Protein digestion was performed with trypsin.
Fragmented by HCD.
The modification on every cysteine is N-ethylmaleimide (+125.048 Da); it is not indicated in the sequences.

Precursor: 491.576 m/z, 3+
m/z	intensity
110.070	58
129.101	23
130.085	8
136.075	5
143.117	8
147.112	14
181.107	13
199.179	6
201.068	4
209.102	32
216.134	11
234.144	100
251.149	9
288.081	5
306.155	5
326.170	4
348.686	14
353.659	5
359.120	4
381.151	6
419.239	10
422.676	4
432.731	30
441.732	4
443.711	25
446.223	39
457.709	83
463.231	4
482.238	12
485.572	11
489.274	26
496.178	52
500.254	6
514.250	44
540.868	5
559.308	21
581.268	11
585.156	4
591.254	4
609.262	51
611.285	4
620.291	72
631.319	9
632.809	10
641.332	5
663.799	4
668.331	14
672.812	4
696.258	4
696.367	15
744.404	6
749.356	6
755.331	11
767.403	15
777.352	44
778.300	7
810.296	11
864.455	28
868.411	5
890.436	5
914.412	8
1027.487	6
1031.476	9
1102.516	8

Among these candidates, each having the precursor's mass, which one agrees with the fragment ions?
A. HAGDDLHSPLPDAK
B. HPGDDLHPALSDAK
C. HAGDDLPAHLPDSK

C

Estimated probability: 0.99
Peak identities: 110.070 [immonium H]; 129.101 [y1-H2O]; 130.085 [y1-NH3]; 147.112 [y1]; 181.107 [a2]; 209.102 [b2]; 216.134 [y2-H2O]; 234.144 [y2]; 251.149 [int(HL)]; 288.081 [int(GDD)]; 306.155 [int(PAH)]; 326.170 [int(DLP)]; 348.686 [y6++]; 353.659 [b7++]; 359.120 [int(AGDD)]; 381.151 [b4]; 419.239 [int(LPAH)]; 432.731 [y8++]; 446.223 [y4]; 457.709 [b9++]; 463.231 [int(HLPD)]; 485.572 [precursor-H2O+++]; 489.274 [y9++]; 496.178 [b5]; 514.250 [b10++]; 559.308 [y5]; 581.268 [a6]; 591.254 [b6-H2O]; 609.262 [b6]; 611.285 [b12-H2O++]; 620.291 [b12++]; 631.319 [int(PAHLPD)]; 632.809 [y12++]; 663.799 [b13++]; 668.331 [y13++]; 696.367 [y6]; 749.356 [a8]; 767.403 [y7]; 777.352 [b8]; 864.455 [y8]; 914.412 [b9]; 1027.487 [b10]